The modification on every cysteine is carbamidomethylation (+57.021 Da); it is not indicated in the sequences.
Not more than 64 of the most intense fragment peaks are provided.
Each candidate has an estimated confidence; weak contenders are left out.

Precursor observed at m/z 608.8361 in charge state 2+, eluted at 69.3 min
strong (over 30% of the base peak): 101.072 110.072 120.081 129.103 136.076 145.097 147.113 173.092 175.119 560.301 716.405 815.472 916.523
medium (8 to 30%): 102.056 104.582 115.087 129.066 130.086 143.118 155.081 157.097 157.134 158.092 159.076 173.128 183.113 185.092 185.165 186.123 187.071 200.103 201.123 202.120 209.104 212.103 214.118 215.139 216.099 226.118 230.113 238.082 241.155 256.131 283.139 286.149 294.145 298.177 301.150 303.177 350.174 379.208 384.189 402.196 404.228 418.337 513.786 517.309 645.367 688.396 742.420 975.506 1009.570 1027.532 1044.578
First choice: TAQTVAQITQR
Estimated probability: 99%
Mods: none
Chemical formula: C50H89N17O18
Precursor mass error: +0.4 ppm
Matched intensity: 44%
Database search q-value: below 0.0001
Taxon: Bordetella bronchiseptica
Neutral mass: 1215.658 Da
Order not shown by the fragments: T1-A2
Peak labels: imm(Q) (101.07); a2 (145.10); b2-H2O (155.08); y1-NH3 (158.09); b2 (173.09); y1 (175.12); b3-H2O (283.14); y2-NH3 (286.15); b3 (301.15); y2 (303.18); b4-H2O (384.19); b4 (402.20); y3 (404.23); y9-H2O(2+) (513.79); y4 (517.31); y5 (645.37); y6 (716.41); y7 (815.47); y8 (916.52); y9 (1044.58)

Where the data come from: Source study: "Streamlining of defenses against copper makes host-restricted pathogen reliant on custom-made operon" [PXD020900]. The origin of the sample is Bordetella bronchiseptica. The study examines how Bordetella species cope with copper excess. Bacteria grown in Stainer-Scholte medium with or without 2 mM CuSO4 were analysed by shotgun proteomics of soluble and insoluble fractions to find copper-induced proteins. Conditions of this sample: material: cells; medium: Stainer-Scholte medium. Protease used: trypsin. Instrument | Q Exactive.